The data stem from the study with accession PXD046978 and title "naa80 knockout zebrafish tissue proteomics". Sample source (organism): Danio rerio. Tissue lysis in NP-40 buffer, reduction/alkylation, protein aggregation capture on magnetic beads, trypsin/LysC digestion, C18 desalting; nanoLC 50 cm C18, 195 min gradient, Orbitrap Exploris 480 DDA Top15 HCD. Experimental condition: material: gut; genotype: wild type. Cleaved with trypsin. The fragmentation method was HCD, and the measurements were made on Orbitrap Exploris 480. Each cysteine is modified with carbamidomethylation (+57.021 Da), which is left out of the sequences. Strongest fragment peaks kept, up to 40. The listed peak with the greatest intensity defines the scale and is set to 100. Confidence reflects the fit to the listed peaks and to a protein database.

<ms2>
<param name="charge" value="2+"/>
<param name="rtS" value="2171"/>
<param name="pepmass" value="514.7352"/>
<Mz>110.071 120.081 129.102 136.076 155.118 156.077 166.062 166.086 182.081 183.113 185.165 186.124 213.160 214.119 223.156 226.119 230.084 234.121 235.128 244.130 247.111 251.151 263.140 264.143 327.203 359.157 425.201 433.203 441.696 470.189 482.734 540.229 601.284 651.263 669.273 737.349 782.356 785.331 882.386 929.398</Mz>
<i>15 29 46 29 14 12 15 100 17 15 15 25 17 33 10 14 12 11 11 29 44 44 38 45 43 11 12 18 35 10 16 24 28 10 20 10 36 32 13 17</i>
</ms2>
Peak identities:
mz,ion
182.081,y1 +Y
425.201,y3 +KD
540.229,y4 +D
669.273,y5 +E
782.356,y6 +L
929.398,y7 +M[+15.9949]
247.111,b2 +VM[+15.9949]
651.263,y5-H2O
183.113,b2-CH4SO
482.734,precursor-CH4SO++
359.157,int. DKD
136.076,immonium Y
Peptide call: VM[+15.9949]LEDKDY
Confidence in the match: 99%
Competing matches: none in contention
Mods: oxidation on M2; Mass error: +2.6 ppm; Explained intensity: 26%; Bonds covered: 6 of 7; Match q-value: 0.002; Taxon: Danio rerio; Observed mass: 1027.456 Da; Order not shown by the fragments: K6-D7